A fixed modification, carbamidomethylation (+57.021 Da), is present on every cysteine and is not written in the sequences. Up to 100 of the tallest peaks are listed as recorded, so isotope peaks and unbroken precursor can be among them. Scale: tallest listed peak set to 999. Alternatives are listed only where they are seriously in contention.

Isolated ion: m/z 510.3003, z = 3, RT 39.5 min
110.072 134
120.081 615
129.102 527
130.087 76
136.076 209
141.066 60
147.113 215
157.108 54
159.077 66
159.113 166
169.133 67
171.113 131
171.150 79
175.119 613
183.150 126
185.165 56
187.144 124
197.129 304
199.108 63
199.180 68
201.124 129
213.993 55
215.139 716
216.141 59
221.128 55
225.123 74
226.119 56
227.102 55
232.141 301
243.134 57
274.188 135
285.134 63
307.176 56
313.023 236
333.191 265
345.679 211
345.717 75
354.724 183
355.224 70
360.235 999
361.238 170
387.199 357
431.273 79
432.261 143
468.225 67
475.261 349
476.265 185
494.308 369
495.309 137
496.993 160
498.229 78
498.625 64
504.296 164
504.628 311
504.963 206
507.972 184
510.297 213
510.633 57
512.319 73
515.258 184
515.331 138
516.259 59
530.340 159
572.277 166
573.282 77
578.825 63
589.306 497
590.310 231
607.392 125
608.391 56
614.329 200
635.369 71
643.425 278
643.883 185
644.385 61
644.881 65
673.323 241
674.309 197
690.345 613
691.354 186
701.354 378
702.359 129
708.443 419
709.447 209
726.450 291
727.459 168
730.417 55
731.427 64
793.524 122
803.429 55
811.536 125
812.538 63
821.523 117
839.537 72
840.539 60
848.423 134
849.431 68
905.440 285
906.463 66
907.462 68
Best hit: [Acetyl]-KVNKITITNDKGR, 99%
Monoisotopic mass: 1527.8733 Da
Bonds covered: 9 of 12
Protein: Heat shock 70 kDa protein 1-like (HSPA1L, P34931)
Protein's organism: Homo sapiens
Residues the ladder does not order: V2-K4, I5-T6
Peaks accounted for:
* 175.119 = y1+
* 232.141 = y2+
* 360.235 = y3+
* 475.261 = y4+
* 589.306 = y5+
* 345.679 = y6++
* 171.113 = b1+
* 512.319 = b4+
* 726.450 = b6+
* 839.537 = b7+
* 157.108 = y1-H2O+
* 572.277 = y5-NH3+
* 673.323 = y6-NH3+
* 494.308 = b4-H2O+
* 607.392 = b5-H2O+
* 708.443 = b6-H2O+
* 354.724 = b6-H2O++
* 821.523 = b7-H2O+
* 811.536 = a7+
* 504.296 = precursor-H2O+++
* 504.628 = precursor-NH3+++
* 510.297 = precursor+++
* 187.144 = int IT-CO
* 197.129 = int IT-H2O
* 215.139 = int IT
* 216.141 = int IT isotope
* 355.224 = b6-H2O++ isotope
* 361.238 = y3+ isotope
* 476.265 = y4+ isotope
* 495.309 = b4-H2O+ isotope
* 504.963 = precursor-NH3+++ isotope
* 510.633 = precursor+++ isotope
* 573.282 = y5-NH3+ isotope
* 590.310 = y5+ isotope
* 608.391 = b5-H2O+ isotope
* 709.447 = b6-H2O+ isotope
* 727.459 = b6+ isotope
* 812.538 = a7+ isotope
* 840.539 = b7+ isotope

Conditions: The analysed material came from Homo sapiens. Fragmentation type: HCD.